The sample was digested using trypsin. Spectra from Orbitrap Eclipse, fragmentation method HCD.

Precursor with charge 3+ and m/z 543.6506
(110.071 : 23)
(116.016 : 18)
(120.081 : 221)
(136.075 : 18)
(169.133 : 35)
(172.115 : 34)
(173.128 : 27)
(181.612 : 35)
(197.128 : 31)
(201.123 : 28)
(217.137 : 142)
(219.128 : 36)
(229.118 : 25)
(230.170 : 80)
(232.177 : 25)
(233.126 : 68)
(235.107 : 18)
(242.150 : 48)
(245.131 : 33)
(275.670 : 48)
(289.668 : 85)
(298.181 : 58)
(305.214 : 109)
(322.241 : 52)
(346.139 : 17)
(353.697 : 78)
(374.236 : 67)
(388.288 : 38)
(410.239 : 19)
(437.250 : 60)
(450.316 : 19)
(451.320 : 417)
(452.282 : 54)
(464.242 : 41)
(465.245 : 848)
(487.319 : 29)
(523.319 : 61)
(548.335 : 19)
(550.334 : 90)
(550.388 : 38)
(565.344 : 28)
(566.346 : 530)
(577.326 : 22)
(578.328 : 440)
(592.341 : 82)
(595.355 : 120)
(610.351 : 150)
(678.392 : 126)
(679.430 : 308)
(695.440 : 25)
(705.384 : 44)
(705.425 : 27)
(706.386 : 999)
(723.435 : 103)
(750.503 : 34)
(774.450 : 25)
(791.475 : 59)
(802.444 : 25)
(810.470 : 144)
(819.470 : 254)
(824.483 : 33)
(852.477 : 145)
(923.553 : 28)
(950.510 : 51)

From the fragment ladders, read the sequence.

Given a precursor m/z of 543.6506 and a charge of 3+, the neutral mass equals 1627.930 Da.

y series, read from the C-terminus, beginning at water plus a proton (19.018):
y1 451.320: +432.302 = K(+304.21)
y2 566.346: +115.026 = D
y3 679.430: +113.084 = L/I
y4 810.470: +131.040 = M
y5 923.553: +113.083 = L/I
Intact peptide (MH+) less the final y ion: 705.38 = a gap, not read here

b ladder, read from the N-terminal end, beginning with a proton (1.007):
b1 465.245: +464.238 = C(+57.02) with the terminal +304.21
b2 578.328: +113.083 = L/I
b3 706.386: +128.058 = Q
b4 819.470: +113.084 = L/I
b5 950.510: +131.040 = M
Subtracting water and the last b ion from MH+: 660.42 = a gap, not read here

The matching peptide is [+304.2071]-C[+57.0215]LQIMLDK[+304.2071]; 1627.929 Da is its calculated mass. The steps do not tell L from I, so the letters chosen there are not shown by the ladders.

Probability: 99%
Assignments:
201.12  internal LD-CO
217.14  internal IM-CO
229.12  internal LD
242.15  internal LQ
245.13  internal IM
305.21  cleaved tag
437.25  a1
451.32  y1
465.25  b1
548.34  y2-H2O
550.33  a2
566.35  y2
578.33  b2
678.39  a3
679.43  y3
706.39  b3
791.48  a4
802.44  b4-NH3
810.47  y4
819.47  b4
923.55  y5
950.51  b5